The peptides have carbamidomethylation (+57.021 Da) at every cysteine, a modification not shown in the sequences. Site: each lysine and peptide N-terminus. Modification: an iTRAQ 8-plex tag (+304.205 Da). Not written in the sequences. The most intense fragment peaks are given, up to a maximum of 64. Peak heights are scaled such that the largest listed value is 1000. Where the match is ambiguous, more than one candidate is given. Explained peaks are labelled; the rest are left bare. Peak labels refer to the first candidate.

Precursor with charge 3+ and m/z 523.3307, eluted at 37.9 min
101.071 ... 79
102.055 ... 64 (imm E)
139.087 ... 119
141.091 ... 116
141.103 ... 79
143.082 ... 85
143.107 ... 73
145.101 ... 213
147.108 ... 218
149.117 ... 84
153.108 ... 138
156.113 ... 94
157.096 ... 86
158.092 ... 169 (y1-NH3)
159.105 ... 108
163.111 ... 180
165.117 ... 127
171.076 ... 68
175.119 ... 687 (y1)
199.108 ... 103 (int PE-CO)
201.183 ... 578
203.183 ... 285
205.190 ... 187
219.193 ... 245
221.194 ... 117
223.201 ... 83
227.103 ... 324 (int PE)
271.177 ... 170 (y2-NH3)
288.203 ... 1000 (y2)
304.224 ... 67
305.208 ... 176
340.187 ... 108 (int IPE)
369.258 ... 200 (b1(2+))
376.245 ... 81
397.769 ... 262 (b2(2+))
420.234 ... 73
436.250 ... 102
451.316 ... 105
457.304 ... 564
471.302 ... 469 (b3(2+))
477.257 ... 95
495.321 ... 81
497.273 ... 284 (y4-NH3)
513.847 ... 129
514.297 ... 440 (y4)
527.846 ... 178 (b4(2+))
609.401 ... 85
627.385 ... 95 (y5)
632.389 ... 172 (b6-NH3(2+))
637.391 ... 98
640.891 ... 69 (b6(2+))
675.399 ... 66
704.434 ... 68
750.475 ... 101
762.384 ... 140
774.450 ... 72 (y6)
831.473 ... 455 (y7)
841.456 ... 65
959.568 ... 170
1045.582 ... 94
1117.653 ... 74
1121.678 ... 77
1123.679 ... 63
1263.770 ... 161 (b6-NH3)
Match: KGFIPEIR
Confidence: almost certain
Also possible: -
Modified residues: only the fixed ones; Chemical formula: C59[13C]14H122N18[15N]2O17; Calculated mass: 1566.9707 Da; Explained intensity: 48%; Bonds covered: 6 of 7; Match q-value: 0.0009; Observed mass: 1566.970 Da; Order taken from the database: P5-E6

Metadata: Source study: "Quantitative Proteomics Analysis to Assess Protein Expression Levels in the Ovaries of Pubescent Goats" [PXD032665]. The sample material stems from Capra hircus. Conditions of this sample: strain: Anhui white goat; material: ovary; itraq mix: prepubertal and pubertal ovaries. The protease here was trypsin. Instrument | Q Exactive HF.